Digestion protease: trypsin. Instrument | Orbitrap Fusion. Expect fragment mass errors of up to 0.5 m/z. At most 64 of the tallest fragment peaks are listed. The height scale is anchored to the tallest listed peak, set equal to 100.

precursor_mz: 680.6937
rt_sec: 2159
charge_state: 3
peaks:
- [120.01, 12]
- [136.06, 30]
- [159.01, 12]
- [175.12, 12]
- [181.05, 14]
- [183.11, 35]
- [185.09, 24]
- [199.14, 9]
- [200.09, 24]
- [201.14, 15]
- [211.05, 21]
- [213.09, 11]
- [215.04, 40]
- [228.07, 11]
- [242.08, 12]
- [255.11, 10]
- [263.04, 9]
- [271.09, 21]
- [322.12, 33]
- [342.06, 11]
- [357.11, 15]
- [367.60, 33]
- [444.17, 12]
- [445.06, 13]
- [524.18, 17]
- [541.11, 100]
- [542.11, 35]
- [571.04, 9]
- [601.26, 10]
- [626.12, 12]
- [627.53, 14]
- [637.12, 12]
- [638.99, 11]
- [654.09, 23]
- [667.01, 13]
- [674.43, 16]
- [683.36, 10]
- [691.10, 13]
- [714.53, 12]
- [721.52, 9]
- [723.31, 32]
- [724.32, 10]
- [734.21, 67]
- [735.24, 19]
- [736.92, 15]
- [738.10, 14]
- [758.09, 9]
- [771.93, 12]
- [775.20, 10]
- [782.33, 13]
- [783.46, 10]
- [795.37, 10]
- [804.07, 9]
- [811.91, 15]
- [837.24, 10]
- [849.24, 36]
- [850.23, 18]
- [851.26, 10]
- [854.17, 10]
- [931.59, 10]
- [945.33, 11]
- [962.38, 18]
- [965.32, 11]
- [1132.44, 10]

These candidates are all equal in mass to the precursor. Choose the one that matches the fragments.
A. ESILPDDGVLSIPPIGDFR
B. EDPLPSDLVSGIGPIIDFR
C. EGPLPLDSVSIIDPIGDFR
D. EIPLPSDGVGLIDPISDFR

It is D, EIPLPSDGVGLIDPISDFR.

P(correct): 0.99
Peak labels:
imm(F) 120.01
y1 175.12
a2 215.04
y2 322.12
y6^2 367.60
y4 524.18
y5 or b6 637.12
b13^2 654.09
y6 734.21
y6+i 735.24
y7 849.24
y7+i 850.23
y8-NH3 945.33
y8 962.38
b10 965.32
y10 1132.44